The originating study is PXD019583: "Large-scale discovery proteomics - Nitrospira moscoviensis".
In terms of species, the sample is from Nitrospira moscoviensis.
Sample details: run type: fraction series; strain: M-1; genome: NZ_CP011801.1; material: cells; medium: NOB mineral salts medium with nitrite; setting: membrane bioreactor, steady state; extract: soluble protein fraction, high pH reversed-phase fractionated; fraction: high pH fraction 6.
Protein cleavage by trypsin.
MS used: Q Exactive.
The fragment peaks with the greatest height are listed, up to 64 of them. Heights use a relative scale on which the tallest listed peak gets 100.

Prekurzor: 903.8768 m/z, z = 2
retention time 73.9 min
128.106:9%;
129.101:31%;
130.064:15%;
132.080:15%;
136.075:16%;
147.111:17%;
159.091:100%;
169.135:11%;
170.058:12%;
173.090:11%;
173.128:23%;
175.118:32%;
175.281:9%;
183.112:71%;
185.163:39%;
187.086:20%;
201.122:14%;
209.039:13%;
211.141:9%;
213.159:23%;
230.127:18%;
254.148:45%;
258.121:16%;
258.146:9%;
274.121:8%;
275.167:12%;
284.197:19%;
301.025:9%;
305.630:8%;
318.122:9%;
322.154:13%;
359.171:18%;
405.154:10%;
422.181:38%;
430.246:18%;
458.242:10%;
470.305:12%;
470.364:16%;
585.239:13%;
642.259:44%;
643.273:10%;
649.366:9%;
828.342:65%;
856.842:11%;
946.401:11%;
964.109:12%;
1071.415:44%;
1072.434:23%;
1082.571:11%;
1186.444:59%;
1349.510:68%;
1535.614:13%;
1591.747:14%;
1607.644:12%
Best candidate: VTAWYDNEWGYSC[Carbamidomethyl]R
Match confidence: firm
Other candidates: nothing close
PTMs: carbamidomethylation on C13; Formula: C81H107N21O25S; Calculated mass: 1805.7468 Da; Matched intensity: 62%; Bonds covered: 10 of 13; Protein: Glyceraldehyde-3-phosphate dehydrogenase (gapA, A0A0K2G8Y1); Protein positions: 309-322; Organism: Nitrospira moscoviensis; Order not fixed by the main ion series: V1-T2, N7-E8, S12-C13
Peak annotations: 159.091 -> immonium W, 183.112 -> b2-18, 1349.510 -> y10, 828.342 -> y6, 1186.444 -> y9, 254.148 -> b3-18, 1071.415 -> y8, 642.259 -> y5, 422.181 -> y3, 175.118 -> y1, 173.128 -> a2, 359.171 -> internal TAW, 230.127 -> internal AW-28, 136.075 -> immonium Y, 258.121 -> internal AW, 201.122 -> b2, 1535.614 -> y11, 585.239 -> y4, 173.090 -> internal TA, 458.242 -> b4, 405.154 -> y3-17, 318.122 -> y2-17